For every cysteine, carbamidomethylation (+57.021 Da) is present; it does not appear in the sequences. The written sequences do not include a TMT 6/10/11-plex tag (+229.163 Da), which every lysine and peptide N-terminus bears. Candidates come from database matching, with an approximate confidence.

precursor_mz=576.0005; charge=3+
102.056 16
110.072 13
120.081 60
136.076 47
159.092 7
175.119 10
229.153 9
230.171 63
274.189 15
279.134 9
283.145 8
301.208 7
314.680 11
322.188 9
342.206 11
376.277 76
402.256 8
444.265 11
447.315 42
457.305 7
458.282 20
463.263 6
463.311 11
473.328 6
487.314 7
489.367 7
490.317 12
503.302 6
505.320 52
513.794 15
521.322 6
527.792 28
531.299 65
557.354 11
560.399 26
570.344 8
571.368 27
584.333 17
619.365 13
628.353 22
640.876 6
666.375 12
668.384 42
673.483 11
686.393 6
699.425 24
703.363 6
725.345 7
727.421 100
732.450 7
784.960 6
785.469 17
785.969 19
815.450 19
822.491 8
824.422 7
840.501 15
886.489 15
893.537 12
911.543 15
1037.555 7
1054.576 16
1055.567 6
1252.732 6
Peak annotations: 376.277: y1, 505.320: y2, 668.384: y3, 815.450: y4, 886.489: y5, 301.208: b1, 402.256: b2, 531.299: b3, 628.353: b4, 727.421: b5, 840.501: b6, 911.543: b7, 487.314: y2-H2O, 822.491: b6-H2O, 893.537: b7-H2O, 503.302: a3, 699.425: a5, 102.056: immonium E, 120.081: immonium F, 136.076: immonium Y, 230.171: whole tag
Putative peptide: ATEPVIAFYEK
Estimated probability: 99%
Monoisotopic mass: 1724.9755 Da
Intensity explained: 57%
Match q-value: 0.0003
Taxon: Homo sapiens
Precursor neutral mass: 1724.980 Da

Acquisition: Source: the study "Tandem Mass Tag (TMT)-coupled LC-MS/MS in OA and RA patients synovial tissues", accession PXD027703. The analysed material came from Homo sapiens. Recorded for this sample: run type: fraction series; material: synovial tissue; mixed groups: rheumatoid arthritis pools and osteoarthritis pools; extract: high pH reversed-phase peptide fraction. Proteolytic enzyme: trypsin. Setup: Q Exactive, HCD.